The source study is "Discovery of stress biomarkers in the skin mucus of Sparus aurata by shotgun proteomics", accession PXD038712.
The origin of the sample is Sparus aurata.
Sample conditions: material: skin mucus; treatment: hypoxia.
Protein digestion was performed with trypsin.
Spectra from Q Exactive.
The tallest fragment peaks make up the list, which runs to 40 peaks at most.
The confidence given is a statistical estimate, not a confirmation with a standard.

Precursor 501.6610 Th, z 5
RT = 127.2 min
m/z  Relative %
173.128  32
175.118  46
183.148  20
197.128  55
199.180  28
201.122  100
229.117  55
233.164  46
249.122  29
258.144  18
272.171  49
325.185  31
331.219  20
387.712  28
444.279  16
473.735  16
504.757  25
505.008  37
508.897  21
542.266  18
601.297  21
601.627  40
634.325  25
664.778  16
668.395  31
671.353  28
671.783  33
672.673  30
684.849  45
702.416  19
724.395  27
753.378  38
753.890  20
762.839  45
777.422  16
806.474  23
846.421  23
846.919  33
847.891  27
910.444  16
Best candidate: VEFLPVQWHTALHGDATGVDRR [99%]
PTMs: none | Calculated monoisotopic mass: 2503.2720 Da | Error: -1.4 ppm | Bond coverage: 13 of 21 | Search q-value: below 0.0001 | Precursor neutral mass: 2503.269 Da | Residues the ladder does not order: V1-E2, F3-L4, P5-V6, A11-L12, G14-D15, T17-D20
Fragment annotation: y(1) at 175.12; a(2) at 201.12; b(2) at 229.12; int. TGV at 258.14; int. PVQ at 325.19; y(2) at 331.22; y(7) 2+ at 387.71; y(9) 2+ at 473.74; y(10) 2+ at 542.27; b(16) 3+ at 601.30; b(16) 3+ isotope at 601.63; y(12) 2+ at 634.33; y(18) 3+ at 672.67; y(13) 2+ at 684.85; y(14) 2+ at 753.38; y(15) 2+ at 846.42; y(15) 2+ isotope at 846.92; y(16) 2+ at 910.44